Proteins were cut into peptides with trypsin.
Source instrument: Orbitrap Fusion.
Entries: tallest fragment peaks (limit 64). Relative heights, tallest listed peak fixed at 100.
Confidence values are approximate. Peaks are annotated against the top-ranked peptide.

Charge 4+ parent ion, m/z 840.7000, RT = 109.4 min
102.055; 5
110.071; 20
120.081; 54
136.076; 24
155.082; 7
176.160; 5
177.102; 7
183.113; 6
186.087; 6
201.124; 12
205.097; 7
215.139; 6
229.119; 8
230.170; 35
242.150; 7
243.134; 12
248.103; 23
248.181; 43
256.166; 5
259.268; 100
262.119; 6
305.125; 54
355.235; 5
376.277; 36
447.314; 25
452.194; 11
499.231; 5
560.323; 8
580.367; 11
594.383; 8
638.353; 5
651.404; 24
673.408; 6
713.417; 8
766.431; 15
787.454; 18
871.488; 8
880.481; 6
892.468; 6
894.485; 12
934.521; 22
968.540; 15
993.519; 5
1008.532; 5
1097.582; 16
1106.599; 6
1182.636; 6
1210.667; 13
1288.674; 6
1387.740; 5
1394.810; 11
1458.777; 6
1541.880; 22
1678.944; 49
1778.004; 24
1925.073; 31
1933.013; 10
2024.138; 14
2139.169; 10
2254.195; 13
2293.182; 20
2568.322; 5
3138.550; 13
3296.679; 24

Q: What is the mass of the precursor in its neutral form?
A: Multiplying (m/z − 1.00728) by 4 gives a neutral mass of 3358.771 Da.

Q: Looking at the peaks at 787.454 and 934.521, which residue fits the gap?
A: Delta = 147.067; match: phenylalanine (F) (residue mass 147.068).

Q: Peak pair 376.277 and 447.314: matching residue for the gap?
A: Subtraction gives 71.037, which matches the residue mass of alanine (A) (71.037).

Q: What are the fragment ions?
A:
376.277,y1 +K[TMT6plex]
447.314,y2 +A
594.383,y3 +F
651.404,y4 +G
871.488,y6 +GY
968.540,y7 +P
1182.636,y9 +DV
560.323,b3 +[TMT6plex]-TQT
673.408,b4 +L
787.454,b5 +N
934.521,b6 +F
1097.582,b7 +Y
1210.667,b8 +I
2293.182,b17
499.231,internal HFVD
102.055,immonium E
110.071,immonium H
120.081,immonium F
136.076,immonium Y
230.170,whole tag

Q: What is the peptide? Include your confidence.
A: [TMT6plex]-TQTLNFYIINDELHFVDVPGYGFAK[TMT6plex], probability 0.99

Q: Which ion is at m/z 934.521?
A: m/z 934.521: b6, the first 6 residues (TQTLNF), charge 1+.

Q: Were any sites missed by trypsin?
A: None were missed.

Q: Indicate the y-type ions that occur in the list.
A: y1, y2, y3, y4, y6, y7 and y9.

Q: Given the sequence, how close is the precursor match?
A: Calculated m/z: 840.6984; error: +1.9 ppm.